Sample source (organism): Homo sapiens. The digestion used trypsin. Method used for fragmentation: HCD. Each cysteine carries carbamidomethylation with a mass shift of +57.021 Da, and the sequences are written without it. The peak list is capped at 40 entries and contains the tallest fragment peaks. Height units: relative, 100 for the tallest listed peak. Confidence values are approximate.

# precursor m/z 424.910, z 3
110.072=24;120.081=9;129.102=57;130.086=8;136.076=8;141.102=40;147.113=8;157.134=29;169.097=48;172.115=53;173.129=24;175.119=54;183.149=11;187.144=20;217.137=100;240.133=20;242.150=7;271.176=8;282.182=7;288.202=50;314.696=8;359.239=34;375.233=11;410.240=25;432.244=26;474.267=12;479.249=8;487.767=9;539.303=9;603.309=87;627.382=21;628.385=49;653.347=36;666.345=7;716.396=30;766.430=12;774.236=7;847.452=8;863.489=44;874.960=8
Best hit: PAIQPLNNHIR
How sure: 99%
Share of listed intensity explained: 38% | Bond coverage: 8 of 10 | Protein match: Fibrillin-2 (FBN2, P35556) | Taxon: Homo sapiens | Stretches of unproven order: P1-A2, N8-H9
Annotated peaks:
110.07: Imm-H
141.10: a2
169.10: b2
175.12: y1
242.15: internal-IQ
271.18: y2-NH3
282.18: b3
288.20: y2
410.24: b4
432.24: y7^2
539.30: y4
653.35: y5
766.43: y6
863.49: y7